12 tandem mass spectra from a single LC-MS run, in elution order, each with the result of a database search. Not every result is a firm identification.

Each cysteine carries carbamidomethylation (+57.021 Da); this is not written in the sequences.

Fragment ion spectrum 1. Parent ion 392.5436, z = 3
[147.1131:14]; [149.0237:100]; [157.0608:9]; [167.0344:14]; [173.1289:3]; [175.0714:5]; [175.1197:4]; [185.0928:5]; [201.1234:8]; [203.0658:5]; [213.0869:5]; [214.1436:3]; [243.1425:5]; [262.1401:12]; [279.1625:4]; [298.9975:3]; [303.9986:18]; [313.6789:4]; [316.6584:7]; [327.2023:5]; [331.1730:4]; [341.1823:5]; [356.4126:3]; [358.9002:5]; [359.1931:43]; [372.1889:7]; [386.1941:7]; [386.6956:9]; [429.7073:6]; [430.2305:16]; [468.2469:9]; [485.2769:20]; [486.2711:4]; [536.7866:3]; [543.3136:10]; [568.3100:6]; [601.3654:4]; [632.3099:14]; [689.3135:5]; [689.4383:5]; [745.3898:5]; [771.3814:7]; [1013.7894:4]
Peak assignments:
147.1131,y1 +K
262.1401,y2 +D
359.1931,y3 +P
430.2305,y4 +A
543.3136,y5 +I
243.1425,b2 +KN
372.1889,b3 +E
485.2769,b4 +I
632.3099,b5 +M[Oxidation]
316.6584,b5^2
745.3898,b6 +I
341.1823,y3-18
468.2469,b4-17
568.3100,b5-64
What it could be:
- KNEIM[Oxidation]IAPDK isolated at M+1 (prob. 99%)
Taxon: Danio rerio

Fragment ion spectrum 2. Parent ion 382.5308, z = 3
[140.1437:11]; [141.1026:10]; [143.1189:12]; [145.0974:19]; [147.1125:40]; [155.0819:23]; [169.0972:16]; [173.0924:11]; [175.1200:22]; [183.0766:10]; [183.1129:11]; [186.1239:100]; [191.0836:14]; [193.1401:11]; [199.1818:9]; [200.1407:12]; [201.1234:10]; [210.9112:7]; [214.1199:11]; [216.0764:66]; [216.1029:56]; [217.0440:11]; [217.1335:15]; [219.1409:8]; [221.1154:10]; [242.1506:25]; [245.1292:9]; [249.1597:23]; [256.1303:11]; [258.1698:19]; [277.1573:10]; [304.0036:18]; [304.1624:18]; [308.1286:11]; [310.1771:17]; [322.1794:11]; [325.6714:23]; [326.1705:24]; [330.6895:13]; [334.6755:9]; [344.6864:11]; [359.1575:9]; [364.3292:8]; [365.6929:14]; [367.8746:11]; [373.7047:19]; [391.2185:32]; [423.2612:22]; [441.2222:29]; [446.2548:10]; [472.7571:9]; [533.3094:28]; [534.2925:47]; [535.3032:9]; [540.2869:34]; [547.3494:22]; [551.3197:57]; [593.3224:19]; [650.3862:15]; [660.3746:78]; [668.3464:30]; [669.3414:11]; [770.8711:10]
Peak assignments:
175.1200,y1 +R
304.1624,y2 +E
441.2222,y3 +H
221.1154,y3^2
540.2869,y4 +V
668.3464,y5 +Q
334.6755,y5^2
391.2185,y6^2 +L
472.7571,y7^2 +Y
325.6714,y5-18^2
326.1705,y5-17^2
183.0766,b2-18
173.0924,a2
What it could be:
- EAYLQVHER isolated at M+1 (prob. 99%)
Taxon: Danio rerio

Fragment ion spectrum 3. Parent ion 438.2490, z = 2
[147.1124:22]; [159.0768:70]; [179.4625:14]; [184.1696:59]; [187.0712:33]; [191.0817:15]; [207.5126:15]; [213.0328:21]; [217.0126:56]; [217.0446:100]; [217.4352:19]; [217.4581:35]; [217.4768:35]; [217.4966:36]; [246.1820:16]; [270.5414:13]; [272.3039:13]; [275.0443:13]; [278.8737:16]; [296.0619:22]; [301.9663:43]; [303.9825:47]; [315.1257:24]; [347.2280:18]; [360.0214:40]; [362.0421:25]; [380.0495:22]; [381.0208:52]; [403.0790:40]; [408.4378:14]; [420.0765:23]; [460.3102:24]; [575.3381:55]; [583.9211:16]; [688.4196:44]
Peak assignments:
147.1124,y1 +K
246.1820,y2 +V
347.2280,y3 +T
460.3102,y4 +I
575.3381,y5 +D
688.4196,y6 +L
187.0712,b2 +DA
159.0768,a2
What it could be:
- DALDITVK isolated at M+1 (prob. 99%)
Taxon: Danio rerio

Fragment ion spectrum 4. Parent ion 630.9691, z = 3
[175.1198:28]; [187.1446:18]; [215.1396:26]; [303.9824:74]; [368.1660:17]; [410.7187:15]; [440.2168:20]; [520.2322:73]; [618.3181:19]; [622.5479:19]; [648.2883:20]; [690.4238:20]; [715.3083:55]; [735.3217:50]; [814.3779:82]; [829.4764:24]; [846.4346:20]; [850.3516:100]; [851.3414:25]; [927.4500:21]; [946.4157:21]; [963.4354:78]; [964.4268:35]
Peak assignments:
175.1198,y1 +R
520.2322,y4 +GQC
648.2883,y5 +Q
735.3217,y6 +S
368.1660,y6^2
850.3516,y7 +D
963.4354,y8 +L
715.3083,b6
814.3779,b7 +V
946.4157,y8-17
440.2168,int PENV
What it could be:
- DMKPENVLLDSQGQCR isolated at M+1 (prob. 99%)
Taxon: Danio rerio

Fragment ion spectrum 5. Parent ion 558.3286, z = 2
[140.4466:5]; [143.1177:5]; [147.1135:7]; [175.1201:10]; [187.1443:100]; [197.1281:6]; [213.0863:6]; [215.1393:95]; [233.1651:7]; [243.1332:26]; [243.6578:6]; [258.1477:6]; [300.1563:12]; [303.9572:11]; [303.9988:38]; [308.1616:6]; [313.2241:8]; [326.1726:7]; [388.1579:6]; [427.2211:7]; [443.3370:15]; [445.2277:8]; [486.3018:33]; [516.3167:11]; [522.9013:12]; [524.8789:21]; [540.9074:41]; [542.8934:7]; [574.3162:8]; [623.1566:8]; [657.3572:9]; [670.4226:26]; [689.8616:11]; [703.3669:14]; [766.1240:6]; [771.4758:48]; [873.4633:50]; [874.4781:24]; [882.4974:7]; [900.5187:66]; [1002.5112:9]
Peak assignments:
175.1201,y1 +R
486.3018,y4 +PIT
670.4226,y6 +IA
771.4758,y7 +T
900.5187,y8 +E
215.1393,b2 +TL
445.2277,b4 +ET
882.4974,y8-18
197.1281,b2-18
326.1726,b3-18
427.2211,b4-18
187.1443,a2
243.1332,int LE
What it could be:
- TLETIAPITR isolated at M+1 (prob. 99%)
Taxon: Danio rerio

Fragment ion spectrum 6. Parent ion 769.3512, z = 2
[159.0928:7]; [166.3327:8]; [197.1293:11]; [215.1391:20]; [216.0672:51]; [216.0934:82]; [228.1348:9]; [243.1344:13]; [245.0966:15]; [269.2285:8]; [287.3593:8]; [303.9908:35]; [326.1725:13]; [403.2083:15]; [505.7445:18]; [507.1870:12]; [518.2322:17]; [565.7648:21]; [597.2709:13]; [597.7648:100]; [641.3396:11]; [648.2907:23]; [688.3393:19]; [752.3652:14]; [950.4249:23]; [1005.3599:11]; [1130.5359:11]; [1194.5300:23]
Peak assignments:
403.2083,y3 +NNR
518.2322,y4 +N[Deamidated]
688.3393,y6 +GL
950.4249,y8 +FD
1194.5300,y10 +PM[Oxidation]
597.7648,y10^2
648.2907,y11^2 +T
243.1344,b2 +EI
565.7648,y10-64^2
326.1725,b3-18
215.1391,a2
245.0966,int PM[Oxidation]
What it could be:
- EITPM[Oxidation]FDGLN[Deamidated]NNR (prob. 95%)
Taxon: Danio rerio

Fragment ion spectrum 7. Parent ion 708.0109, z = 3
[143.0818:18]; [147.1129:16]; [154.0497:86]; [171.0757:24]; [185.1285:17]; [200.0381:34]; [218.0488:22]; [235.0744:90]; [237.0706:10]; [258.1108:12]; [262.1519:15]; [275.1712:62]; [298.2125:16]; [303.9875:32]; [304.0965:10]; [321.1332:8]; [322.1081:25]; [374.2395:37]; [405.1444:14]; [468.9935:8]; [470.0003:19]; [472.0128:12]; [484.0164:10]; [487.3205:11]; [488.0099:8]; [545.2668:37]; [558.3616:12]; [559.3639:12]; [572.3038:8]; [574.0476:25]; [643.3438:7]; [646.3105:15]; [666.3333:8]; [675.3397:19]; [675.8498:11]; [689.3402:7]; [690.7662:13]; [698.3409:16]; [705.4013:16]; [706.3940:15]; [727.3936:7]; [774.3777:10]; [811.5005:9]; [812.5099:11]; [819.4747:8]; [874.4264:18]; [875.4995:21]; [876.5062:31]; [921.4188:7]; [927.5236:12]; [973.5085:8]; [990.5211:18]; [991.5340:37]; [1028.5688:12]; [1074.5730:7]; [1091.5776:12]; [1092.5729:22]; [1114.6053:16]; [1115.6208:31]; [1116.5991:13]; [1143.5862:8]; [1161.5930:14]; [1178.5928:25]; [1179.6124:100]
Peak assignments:
262.1519,y2 +SR
545.2668,y5 +PAD
646.3105,y6 +T
774.3777,y7 +Q
921.4188,y8 +M[Oxidation]
185.1285,b2 +LA
298.2125,b3 +L
What it could be:
- LALVSDADSVASAM[Oxidation]QTPADSR isolated at M+1 (prob. 90%)
Taxon: Danio rerio

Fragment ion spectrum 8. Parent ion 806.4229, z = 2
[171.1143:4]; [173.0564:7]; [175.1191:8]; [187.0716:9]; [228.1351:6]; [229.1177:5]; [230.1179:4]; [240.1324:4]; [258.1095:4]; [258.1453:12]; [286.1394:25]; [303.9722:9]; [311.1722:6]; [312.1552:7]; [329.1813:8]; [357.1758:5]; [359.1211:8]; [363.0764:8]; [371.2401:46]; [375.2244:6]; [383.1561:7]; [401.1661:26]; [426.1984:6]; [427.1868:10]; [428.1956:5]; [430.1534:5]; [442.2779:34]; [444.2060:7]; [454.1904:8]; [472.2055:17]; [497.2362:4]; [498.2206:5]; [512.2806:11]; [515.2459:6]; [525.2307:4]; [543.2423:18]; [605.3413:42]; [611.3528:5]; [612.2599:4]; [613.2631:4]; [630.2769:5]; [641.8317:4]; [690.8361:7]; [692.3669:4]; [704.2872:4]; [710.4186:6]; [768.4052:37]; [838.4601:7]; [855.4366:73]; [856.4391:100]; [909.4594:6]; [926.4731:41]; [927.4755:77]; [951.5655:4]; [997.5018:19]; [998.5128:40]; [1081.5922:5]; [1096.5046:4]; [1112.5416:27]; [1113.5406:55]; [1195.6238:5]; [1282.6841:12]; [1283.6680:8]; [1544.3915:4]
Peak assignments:
375.2244,y3 +LDK
512.2806,y4 +H
611.3528,y5 +V
710.4186,y6 +V
951.5655,y8 +IQ
1195.6238,y10 +DE
1282.6841,y11 +S
641.8317,y11^2
692.3669,y12^2 +T
228.1351,b3 +GGL
329.1813,b4 +T
768.4052,y14-18^2
311.1722,b4-18
What it could be:
- GGLTSDEIQVVHLDK isolated at M+1 (prob. 80%)
- none of these (prob. 20%)

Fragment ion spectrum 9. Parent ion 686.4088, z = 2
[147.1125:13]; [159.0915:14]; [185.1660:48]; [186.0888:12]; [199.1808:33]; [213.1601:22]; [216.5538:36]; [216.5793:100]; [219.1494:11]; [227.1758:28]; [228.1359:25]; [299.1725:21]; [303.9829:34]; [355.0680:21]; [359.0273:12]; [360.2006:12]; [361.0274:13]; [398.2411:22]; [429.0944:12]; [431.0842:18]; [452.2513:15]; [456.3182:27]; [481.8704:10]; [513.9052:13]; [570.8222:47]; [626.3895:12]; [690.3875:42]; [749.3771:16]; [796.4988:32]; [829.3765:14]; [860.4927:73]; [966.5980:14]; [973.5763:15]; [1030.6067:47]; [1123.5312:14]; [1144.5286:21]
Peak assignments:
147.1125,y1 +K
456.3182,y4 +PVL
690.3875,y6 +SM[Oxidation]
860.4927,y8 +GL
973.5763,y9 +L
1030.6067,y10 +G
213.1601,b2 +IV
398.2411,b4 +QG
626.3895,y6-64
796.4988,y8-64
966.5980,y10-64
570.8222,y11-18^2
185.1660,a2
228.1359,int GLG
299.1725,int QGL
What it could be:
- IVQGLGLSM[Oxidation]PVLK isolated at M+1 (prob. 99%)
Taxon: Danio rerio

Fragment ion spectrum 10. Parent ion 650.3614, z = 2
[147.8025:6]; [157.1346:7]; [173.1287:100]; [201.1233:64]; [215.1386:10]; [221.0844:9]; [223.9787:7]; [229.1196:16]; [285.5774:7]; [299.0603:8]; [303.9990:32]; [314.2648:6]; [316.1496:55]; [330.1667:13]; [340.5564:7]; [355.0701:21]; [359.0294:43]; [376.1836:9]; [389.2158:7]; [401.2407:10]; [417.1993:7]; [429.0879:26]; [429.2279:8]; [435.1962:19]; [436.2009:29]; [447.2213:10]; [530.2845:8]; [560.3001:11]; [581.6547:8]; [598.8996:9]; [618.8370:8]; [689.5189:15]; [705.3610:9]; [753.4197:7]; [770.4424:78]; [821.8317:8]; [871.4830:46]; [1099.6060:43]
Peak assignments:
376.1836,y3 +NN[Deamidated]K
447.2213,y4 +A
560.3001,y5 +L
770.4424,y7 +PL
871.4830,y8 +T
1099.6060,y10 +DI
201.1233,b2 +SL
316.1496,b3 +D
429.2279,b4 +I
530.2845,b5 +T
753.4197,y7-17
173.1287,a2
401.2407,a4
215.1386,int IT
229.1196,int LD
330.1667,int DIT
What it could be:
- SLDITPLLANN[Deamidated]K (prob. 60%)
- SLDITPLLAN[Deamidated]NK (prob. 35%)
These differ only in where the modification sits.
Taxon: Danio rerio

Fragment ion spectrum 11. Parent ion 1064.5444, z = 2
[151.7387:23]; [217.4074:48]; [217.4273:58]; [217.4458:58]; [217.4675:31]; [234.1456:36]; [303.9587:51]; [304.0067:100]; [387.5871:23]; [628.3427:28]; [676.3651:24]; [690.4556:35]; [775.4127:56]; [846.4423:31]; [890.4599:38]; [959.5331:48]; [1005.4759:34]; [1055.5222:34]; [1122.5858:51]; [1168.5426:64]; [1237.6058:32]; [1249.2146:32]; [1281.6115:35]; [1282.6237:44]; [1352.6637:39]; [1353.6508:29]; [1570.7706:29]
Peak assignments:
234.1456,y2 +SK
676.3651,y7
890.4599,y9 +VD
1005.4759,y10 +D
1168.5426,y11 +Y
1281.6115,y12 +L
1352.6637,y13 +A
1570.7706,y15 +AF
628.3427,b5
775.4127,b6 +F
846.4423,b7 +A
959.5331,b8 +L
1122.5858,b9 +Y
1237.6058,b10 +D
1055.5222,p-17^2
1282.6237,y12+i
What it could be:
- KLEWAFALYDVDGNGTISK isolated at M+1 (prob. 99%)
Taxon: Danio rerio

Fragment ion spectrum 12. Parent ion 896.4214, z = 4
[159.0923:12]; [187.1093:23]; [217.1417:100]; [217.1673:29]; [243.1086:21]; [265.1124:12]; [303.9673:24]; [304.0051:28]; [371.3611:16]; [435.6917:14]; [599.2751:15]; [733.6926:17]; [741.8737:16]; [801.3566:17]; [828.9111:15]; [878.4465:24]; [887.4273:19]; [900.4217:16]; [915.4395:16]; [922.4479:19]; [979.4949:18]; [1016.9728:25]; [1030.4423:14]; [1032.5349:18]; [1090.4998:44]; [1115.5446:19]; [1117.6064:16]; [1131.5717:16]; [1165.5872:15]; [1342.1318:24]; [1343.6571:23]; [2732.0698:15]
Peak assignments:
1343.6571,y12
1016.9728,y19^2
1090.4998,y20^2 +F
243.1086,b2 +NQ
599.2751,b5 +LQD
801.3566,b7 +MA
900.4217,b8 +V
187.1093,y2-17
What it could be:
- NQLQDMAVSTGGTVFGDEAM[Oxidation]GLALEDIQAHDFGK isolated at M+1 (prob. 60%)
- none of these (prob. 40%)

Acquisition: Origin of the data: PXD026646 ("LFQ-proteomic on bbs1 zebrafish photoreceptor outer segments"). The material is from Danio rerio. Study of the role of Bbs1/BBSome in zebrafish photoreceptor outer segment protein composition. Outer segments were mechanically isolated and sucrose-gradient enriched from adult (5 month) zygotic bbs1 mutants and wild-type sibling controls (4 pooled samples each) and analysed by label-free quantitative proteomics. Sample conditions: material: photoreceptor outer segments (retina); genotype: wild type sibling; time: adult, 5 months; extract: sucrose gradient enriched outer segments. Enzymatic digestion was performed using trypsin. Instrument used: Q Exactive HF. Fragmentation used: HCD.